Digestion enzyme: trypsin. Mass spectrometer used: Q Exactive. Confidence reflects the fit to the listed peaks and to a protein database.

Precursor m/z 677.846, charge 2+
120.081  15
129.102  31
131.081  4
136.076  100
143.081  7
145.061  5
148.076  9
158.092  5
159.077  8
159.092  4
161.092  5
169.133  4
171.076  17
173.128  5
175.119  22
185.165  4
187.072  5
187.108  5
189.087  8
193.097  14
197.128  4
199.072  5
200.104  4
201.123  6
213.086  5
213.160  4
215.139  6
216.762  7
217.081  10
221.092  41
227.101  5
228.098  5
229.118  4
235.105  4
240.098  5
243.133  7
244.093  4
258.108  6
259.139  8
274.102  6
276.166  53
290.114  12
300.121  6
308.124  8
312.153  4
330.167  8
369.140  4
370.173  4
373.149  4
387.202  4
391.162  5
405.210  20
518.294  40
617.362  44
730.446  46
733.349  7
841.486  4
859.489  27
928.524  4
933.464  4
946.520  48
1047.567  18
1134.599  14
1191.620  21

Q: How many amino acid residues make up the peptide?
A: 12 residues long.

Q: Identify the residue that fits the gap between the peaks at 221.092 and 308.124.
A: The gap equals 87.032 and corresponds to serine (S), which has a residue mass of 87.032.

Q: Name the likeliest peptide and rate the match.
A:
  YGSTSELVIETR | near certain

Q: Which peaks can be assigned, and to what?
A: [(175.12, "y1"), (276.17, "y2"), (405.21, "y3"), (518.29, "y4"), (617.36, "y5"), (730.45, "y6"), (859.49, "y7"), (946.52, "y8"), (1047.57, "y9"), (1134.60, "y10"), (1191.62, "y11"), (221.09, "b2"), (308.12, "b3"), (158.09, "y1-17"), (259.14, "y2-17"), (387.20, "y3-18"), (841.49, "y7-18"), (290.11, "b3-18"), (391.16, "b4-18"), (193.10, "a2"), (145.06, "internal-GS"), (161.09, "internal-ST-28"), (171.08, "internal-ST-18"), (185.17, "internal-LV-28"), (189.09, "internal-ST"), (199.07, "internal-SE-18"), (213.16, "internal-LV"), (215.14, "internal-EL-28"), (217.08, "internal-SE"), (243.13, "internal-EL"), (312.15, "internal-SEL-18"), (330.17, "internal-SEL"), (136.08, "immonium Y")]

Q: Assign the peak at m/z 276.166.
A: Identity of m/z 276.166: y2 - the last 2 residues (TR), charge 1+.

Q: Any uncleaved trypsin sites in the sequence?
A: The peptide contains none.

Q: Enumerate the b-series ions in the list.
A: b2 and b3.

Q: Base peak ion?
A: Peak at m/z 136.076, assigned immonium Y: the immonium ion of tyrosine.